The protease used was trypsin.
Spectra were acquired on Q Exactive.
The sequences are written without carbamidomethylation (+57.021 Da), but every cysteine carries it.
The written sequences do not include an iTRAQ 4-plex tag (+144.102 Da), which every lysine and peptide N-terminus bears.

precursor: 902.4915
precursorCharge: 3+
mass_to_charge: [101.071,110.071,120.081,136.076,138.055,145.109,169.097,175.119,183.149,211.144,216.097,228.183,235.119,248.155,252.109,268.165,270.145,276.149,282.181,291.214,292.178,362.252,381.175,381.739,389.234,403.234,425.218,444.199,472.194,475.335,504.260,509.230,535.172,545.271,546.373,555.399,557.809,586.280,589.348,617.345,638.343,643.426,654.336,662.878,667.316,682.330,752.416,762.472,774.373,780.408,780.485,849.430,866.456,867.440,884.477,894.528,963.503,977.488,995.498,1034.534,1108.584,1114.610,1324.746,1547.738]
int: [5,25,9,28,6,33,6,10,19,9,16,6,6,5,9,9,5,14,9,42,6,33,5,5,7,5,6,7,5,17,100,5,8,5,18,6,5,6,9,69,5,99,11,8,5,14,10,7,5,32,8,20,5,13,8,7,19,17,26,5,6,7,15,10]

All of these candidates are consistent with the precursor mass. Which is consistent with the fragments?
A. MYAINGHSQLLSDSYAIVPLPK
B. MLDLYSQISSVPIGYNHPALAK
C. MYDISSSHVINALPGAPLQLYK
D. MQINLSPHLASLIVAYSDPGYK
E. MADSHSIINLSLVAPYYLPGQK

Candidate B: MLDLYSQISSVPIGYNHPALAK. A count of matched b and y ions gives 2 for A, 19 for B, 3 for C, 2 for D and 2 for E.

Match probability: 99%
What each peak is:
291.214,y1 +K
362.252,y2 +A
475.335,y3 +L
546.373,y4 +A
643.426,y5 +P
780.485,y6 +H
894.528,y7 +N
1114.610,y9 +GY
557.809,y9++
1324.746,y11 +PI
662.878,y11++
276.149,b1 +M
389.234,b2 +L
504.260,b3 +D
617.345,b4 +L
780.408,b5 +Y
867.440,b6 +S
995.498,b7 +Q
1108.584,b8 +I
849.430,b6-H2O
977.488,b7-H2O
248.155,a1
589.348,a4
752.416,a5
169.097,int PA
183.149,int PI-CO
211.144,int PI
216.097,int SQ
235.119,int HP
252.109,int NH
268.165,int PIG
282.181,int PAL
472.194,int GYNH
545.271,int PIGYN
682.330,int PIGYNH
101.071,immonium Q
110.071,immonium H
136.076,immonium Y
145.109,intact tag